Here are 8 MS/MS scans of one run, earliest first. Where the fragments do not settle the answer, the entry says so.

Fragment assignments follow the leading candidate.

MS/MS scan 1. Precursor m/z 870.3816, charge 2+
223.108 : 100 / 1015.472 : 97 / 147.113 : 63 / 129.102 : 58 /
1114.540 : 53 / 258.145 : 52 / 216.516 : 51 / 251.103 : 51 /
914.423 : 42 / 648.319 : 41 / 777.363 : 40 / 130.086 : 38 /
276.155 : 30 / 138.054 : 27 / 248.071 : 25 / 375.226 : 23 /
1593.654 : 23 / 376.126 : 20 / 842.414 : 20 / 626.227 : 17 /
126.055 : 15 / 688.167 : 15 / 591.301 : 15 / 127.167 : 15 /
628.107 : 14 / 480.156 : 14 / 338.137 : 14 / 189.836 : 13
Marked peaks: 147.113 y(1) +K; 276.155 y(2) +E; 375.226 y(3) +V; 591.301 y(5) +S[Formyl]T; 648.319 y(6) +G; 777.363 y(7) +E; 914.423 y(8) +H; 1015.472 y(9) +T; 1114.540 y(10) +V; 251.103 b(2) +SY; 338.137 b(3) +S; 626.227 b(5) +C[Carbamidomethyl]Q; 1593.654 b(14); 129.102 y(1)-H2O; 130.086 y(1)-NH3; 258.145 y(2)-H2O; 480.156 b(4)-H2O; 223.108 a(2); 248.071 internal SC[Carbamidomethyl]; 376.126 internal SC[Carbamidomethyl]Q
Sequence: SYSC[Carbamidomethyl]QVTHEGS[Formyl]TVEK, probability 50% / SYSC[Carbamidomethyl]QVTHEGST[Formyl]VEK, probability 35%
These differ only in where the modification sits.
Neutral mass: 1738.749 Da

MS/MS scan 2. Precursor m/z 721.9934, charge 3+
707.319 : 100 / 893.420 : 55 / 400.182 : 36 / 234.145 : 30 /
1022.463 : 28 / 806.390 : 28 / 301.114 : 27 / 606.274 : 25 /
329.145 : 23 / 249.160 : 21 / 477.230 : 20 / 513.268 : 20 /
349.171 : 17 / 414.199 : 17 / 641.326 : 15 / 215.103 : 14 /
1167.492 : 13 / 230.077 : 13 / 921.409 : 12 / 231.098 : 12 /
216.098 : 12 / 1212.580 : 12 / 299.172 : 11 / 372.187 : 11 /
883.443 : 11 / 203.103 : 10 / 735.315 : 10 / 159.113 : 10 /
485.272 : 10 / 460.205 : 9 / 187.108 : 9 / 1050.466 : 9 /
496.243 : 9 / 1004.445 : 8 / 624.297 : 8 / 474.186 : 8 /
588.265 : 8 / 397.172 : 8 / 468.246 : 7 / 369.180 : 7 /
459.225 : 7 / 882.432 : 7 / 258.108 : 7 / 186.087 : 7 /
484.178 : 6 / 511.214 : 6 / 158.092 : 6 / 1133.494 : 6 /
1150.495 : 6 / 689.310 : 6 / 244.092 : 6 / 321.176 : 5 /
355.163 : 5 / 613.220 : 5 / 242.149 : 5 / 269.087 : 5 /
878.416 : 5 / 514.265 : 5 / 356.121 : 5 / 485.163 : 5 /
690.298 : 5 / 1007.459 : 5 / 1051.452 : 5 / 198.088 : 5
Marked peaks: 234.145 y(2) +SK; 349.171 y(3) +D; 477.230 y(4) +Q; 606.274 y(5) +E; 707.319 y(6) +T; 806.390 y(7) +V; 893.420 y(8) +S; 1022.463 y(9) +E; 690.298 y(12)++ +NS[Formyl]Q; 215.103 b(2) +VD; 329.145 b(3) +N; 400.182 b(4) +A; 513.268 b(5) +L; 641.326 b(6) +Q; 459.225 y(4)-H2O; 460.205 y(4)-NH3; 588.265 y(5)-H2O; 689.310 y(6)-H2O; 1004.445 y(9)-H2O; 1133.494 y(10)-NH3; 496.243 b(5)-NH3; 624.297 b(6)-NH3; 187.108 a(2); 372.187 a(4); 485.272 a(5); 158.092 internal NA-CO; 186.087 internal NA; 198.088 internal QS-H2O; 203.103 internal TE-CO; 216.098 internal QS; 230.077 internal DN; 231.098 internal TE; 242.149 internal LQ; 244.092 internal S[Formyl]Q; 258.108 internal QE; 299.172 internal NAL; 301.114 internal DNA; 414.199 internal DNAL; 474.186 internal TEQD
Sequence: VDNALQSGNS[Formyl]QESVTEQDSK, probability 50% / VDNALQS[Formyl]GNSQESVTEQDSK, probability 35%
These differ only in where the modification sits.
Neutral mass: 2162.958 Da

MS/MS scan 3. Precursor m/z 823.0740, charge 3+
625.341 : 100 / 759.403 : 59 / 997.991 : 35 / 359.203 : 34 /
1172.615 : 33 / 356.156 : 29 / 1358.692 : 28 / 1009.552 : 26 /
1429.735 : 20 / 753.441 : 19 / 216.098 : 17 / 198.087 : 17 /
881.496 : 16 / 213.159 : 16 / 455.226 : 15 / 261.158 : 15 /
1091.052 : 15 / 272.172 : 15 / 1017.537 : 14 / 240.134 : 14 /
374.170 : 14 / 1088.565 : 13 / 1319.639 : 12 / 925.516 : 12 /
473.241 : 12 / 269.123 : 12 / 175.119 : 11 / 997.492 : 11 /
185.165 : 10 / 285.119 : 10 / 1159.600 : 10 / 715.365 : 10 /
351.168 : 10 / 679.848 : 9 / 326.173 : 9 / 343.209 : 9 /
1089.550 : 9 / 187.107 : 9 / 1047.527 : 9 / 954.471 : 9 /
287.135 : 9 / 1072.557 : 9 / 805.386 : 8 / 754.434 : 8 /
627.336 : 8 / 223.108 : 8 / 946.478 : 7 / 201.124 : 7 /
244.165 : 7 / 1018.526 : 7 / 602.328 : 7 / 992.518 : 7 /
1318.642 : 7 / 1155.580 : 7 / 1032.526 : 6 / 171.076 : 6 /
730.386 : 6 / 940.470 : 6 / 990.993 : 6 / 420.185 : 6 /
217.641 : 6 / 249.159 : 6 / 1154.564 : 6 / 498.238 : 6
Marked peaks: 175.119 y(1) +R; 272.172 y(2) +P; 343.209 y(3) +A; 625.341 y(6) +PGQ; 753.441 y(7) +K; 881.496 y(8) +Q; 1009.552 y(9) +Q; 1172.615 y(10) +Y; 1358.692 y(11) +W; 679.848 y(11)++; 1429.735 y(12) +A; 715.365 y(12)++; 954.471 y(16)++; 997.991 y(17)++ +S; 1047.527 y(18)++ +V; 1091.052 y(19)++ +S; 287.135 b(3) +ASQ; 374.170 b(4) +S; 473.241 b(5) +V; 992.518 y(9)-NH3; 1155.580 y(10)-NH3; 269.123 b(3)-H2O; 356.156 b(4)-H2O; 455.226 b(5)-H2O; 187.107 internal SV; 198.087 internal SQ-H2O; 216.098 internal SQ; 420.185 internal YQQ
Sequence: ASQSVSSS[Formyl]YLAWYQQKPGQAPR, probability 35% / ASQSVSS[Formyl]SYLAWYQQKPGQAPR, probability 35% / ASQSVS[Formyl]SSYLAWYQQKPGQAPR, probability 20%
These differ only in where the modification sits.
Taxon: Homo sapiens
Neutral mass: 2466.200 Da

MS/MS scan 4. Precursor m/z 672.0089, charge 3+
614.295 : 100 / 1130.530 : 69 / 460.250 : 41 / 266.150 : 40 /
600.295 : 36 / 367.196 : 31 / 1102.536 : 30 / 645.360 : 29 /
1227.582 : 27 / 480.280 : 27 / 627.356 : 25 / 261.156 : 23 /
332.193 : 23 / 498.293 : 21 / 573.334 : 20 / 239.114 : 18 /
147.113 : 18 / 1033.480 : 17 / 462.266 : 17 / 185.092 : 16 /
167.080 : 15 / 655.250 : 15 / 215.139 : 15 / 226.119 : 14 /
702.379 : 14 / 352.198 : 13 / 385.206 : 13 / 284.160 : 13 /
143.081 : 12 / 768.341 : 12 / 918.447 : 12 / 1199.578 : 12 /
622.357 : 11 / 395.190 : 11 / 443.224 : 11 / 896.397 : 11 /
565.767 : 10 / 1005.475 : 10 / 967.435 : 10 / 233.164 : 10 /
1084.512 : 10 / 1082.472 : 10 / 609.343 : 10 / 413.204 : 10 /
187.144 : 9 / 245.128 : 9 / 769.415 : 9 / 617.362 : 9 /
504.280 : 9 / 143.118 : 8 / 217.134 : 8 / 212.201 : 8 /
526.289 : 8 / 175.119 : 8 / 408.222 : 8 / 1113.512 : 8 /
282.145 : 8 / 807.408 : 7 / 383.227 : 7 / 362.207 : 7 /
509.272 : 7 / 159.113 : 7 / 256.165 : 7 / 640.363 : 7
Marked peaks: 147.113 y(1) +K; 261.156 y(2) +N; 332.193 y(3) +A; 460.250 y(4) +Q; 573.334 y(5) +L; 702.379 y(6) +E; 918.447 y(8) +SE; 1033.480 y(9) +S[Formyl]; 1130.530 y(10) +P; 565.767 y(10)++; 1227.582 y(11) +P; 614.295 y(11)++; 143.081 b(2) +AA; 640.363 b(7); 443.224 y(4)-NH3; 1113.512 y(10)-NH3; 408.222 b(5)-H2O; 509.272 b(6)-H2O; 622.357 b(7)-H2O; 769.415 b(8)-H2O; 167.080 internal PS-H2O; 185.092 internal PS; 187.144 internal TL-CO; 215.139 internal TL; 217.134 internal FP-CO; 245.128 internal FP; 266.150 internal PSV-H2O; 284.160 internal PSV; 362.207 internal TLF; 385.206 internal PSVT; 498.293 internal PSVTL; 645.360 internal PSVTLF
Sequence: AAPSVTLFPPS[Formyl]SEELQANK, probability 85%
Theoretical neutral mass: 2013.0055 Da
Neutral mass: 2013.005 Da
Order not fixed by the main ion series: P3-L7, S12-E13

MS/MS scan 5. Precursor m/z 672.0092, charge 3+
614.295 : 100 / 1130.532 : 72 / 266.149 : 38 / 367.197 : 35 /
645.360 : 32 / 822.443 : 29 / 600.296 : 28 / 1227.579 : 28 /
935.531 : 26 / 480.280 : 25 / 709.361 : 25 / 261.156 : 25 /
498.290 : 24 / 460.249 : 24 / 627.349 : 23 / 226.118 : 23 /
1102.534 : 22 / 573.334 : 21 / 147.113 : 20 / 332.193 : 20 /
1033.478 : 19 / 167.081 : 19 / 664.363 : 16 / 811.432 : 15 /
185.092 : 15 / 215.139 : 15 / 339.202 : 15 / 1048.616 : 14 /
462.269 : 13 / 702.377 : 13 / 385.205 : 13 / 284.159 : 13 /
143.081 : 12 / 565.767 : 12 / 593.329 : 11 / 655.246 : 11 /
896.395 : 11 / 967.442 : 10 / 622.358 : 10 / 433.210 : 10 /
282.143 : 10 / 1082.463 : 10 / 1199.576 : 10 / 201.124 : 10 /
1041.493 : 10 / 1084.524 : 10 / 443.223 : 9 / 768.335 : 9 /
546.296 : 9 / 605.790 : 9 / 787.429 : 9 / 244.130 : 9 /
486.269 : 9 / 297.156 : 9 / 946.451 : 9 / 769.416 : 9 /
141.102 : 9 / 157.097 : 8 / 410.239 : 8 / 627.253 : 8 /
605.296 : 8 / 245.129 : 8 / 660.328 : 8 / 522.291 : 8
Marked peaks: 147.113 y(1) +K; 261.156 y(2) +N; 332.193 y(3) +A; 460.249 y(4) +Q; 573.334 y(5) +L; 702.377 y(6) +E; 946.451 y(8) +S[Formyl]E; 1033.478 y(9) +S; 1130.532 y(10) +P; 565.767 y(10)++; 1227.579 y(11) +P; 614.295 y(11)++; 143.081 b(2) +AA; 787.429 b(8); 244.130 y(2)-NH3; 443.223 y(4)-NH3; 605.296 y(11)-H2O++; 622.358 b(7)-H2O; 769.416 b(8)-H2O; 266.149 internal PSV-H2O; 282.143 internal PPS; 284.159 internal PSV; 385.205 internal PSVT; 498.290 internal PSVTL; 645.360 internal PSVTLF
Sequence: AAPSVTLFPPSS[Formyl]EELQANK, probability 80% / AAPSVTLFPPS[Formyl]SEELQANK, probability 5%
These differ only in where the modification sits.
Neutral mass: 2013.006 Da

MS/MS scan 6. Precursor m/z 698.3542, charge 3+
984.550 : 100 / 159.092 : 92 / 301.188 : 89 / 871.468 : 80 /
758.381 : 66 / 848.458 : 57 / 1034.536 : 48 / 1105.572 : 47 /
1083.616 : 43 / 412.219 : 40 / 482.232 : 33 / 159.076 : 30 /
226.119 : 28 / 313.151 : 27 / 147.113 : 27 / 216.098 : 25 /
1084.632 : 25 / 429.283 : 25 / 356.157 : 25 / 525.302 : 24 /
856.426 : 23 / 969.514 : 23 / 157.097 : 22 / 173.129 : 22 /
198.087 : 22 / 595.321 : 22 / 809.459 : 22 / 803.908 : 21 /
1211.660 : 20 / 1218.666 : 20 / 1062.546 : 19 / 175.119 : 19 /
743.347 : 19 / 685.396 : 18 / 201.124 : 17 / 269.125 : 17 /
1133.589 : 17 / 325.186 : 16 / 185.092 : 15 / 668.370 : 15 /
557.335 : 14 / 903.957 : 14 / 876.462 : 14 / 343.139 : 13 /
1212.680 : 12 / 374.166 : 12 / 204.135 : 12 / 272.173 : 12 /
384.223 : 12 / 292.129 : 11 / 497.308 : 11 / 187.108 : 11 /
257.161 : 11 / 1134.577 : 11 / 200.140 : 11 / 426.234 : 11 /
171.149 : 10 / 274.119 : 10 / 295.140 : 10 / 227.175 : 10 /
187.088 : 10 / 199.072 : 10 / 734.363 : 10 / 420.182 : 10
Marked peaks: 147.113 y(1) +K; 204.135 y(2) +G; 301.188 y(3) +P; 429.283 y(4) +K; 557.335 y(5) +Q; 685.396 y(6) +Q; 848.458 y(7) +Y; 1034.536 y(8) +W; 1105.572 y(9) +A; 1218.666 y(10) +L; 803.908 y(13)++ +SS[Formyl]W; 903.957 y(15)++ +SI; 159.076 b(2) +AS; 374.166 b(4) +QS; 187.108 y(2)-NH3; 668.370 y(6)-NH3; 269.125 b(3)-H2O; 356.157 b(4)-H2O; 159.092 immonium W
Sequence: ASQSISS[Formyl]WLAWYQQKPGK, probability 45% / ASQSIS[Formyl]SWLAWYQQKPGK, probability 45%
These differ only in where the modification sits.
Taxon: Homo sapiens
Neutral mass: 2092.041 Da

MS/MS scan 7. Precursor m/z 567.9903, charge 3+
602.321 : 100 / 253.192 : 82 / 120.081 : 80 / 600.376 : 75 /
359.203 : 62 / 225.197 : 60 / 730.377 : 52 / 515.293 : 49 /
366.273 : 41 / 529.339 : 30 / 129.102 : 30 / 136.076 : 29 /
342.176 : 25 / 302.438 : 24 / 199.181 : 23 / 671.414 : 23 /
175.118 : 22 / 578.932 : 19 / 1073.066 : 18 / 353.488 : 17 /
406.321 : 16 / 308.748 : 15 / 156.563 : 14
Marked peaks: 175.118 y(1) +R; 359.203 y(3) +PS; 515.293 y(5) +GV; 602.321 y(6) +S; 730.377 y(7) +Q; 253.192 b(2) +[Delta:H(2)C(2)]-LL; 366.273 b(3) +I; 529.339 b(4) +Y; 600.376 b(5) +A; 671.414 b(6) +A; 342.176 y(3)-NH3; 225.197 a(2); 136.076 immonium Y
Sequence: [Delta:H(2)C(2)]-LLIYAASTLQSGVPSR, probability 90%
Theoretical neutral mass: 1700.9461 Da
Neutral mass: 1700.949 Da
Order not fixed by the main ion series: L1-L2, S7-L9, G12-V13, P14-S15

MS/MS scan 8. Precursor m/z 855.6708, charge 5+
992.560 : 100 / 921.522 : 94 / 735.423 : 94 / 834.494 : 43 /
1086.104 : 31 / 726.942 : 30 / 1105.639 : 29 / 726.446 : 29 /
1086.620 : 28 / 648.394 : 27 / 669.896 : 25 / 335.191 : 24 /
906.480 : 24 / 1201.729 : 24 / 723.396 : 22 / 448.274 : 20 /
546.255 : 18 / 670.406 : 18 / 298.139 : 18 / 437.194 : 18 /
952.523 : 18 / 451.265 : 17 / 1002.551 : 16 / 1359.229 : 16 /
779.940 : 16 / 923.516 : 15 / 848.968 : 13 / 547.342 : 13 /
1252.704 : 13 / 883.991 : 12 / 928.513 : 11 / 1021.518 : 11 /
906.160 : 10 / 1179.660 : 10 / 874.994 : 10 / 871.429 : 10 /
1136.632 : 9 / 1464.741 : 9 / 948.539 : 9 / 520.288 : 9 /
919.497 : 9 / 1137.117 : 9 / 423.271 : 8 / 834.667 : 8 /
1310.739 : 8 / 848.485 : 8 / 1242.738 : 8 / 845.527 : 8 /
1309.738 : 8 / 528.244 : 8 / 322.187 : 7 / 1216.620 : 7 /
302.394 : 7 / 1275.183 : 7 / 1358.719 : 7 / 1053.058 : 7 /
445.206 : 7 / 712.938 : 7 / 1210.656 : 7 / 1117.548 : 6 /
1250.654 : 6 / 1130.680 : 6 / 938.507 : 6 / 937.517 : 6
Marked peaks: 335.191 y(3) +TSK; 448.274 y(4) +L; 547.342 y(5) +V; 648.394 y(6) +T; 735.423 y(7) +S; 834.494 y(8) +V; 921.522 y(9) +S; 992.560 y(10) +A; 1105.639 y(11) +L; 1252.704 y(12) +F; 848.485 y(16)++; 883.991 y(17)++ +A; 952.523 y(18)++ +H; 1086.104 y(21)++ +PAV; 1358.719 y(26)++; 906.160 y(26)+++; 451.265 b(4); 723.396 b(13)++; 779.940 b(14)++ +L; 520.288 b(14)+++; 928.513 b(17)++ +PAE; 874.994 y(17)-H2O++; 919.497 b(17)-H2O++; 423.271 a(4); 298.139 internal PAE; 445.206 internal PAEF; 546.255 internal PAEFT; 1359.229 y(26)++ isotope
Sequence: LLSHC[Carbamidomethyl]LLVTLAAH[Oxidation]LPAEFTPAVHASLDKFLASVSTVLTSK, probability 30%
Neutral mass: 4273.318 Da

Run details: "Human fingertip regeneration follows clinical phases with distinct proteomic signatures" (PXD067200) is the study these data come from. organism=Homo sapiens. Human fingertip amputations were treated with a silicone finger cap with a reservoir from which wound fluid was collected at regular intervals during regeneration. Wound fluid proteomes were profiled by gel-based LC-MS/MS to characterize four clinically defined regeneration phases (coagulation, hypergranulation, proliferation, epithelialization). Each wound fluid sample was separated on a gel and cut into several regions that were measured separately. Conditions of this sample: material: wound fluid; clinical group: fingertip amputation wound; treatment: silicone finger cap. The protein sample was treated with trypsin for digestion. Instrument for these spectra: Q Exactive HF.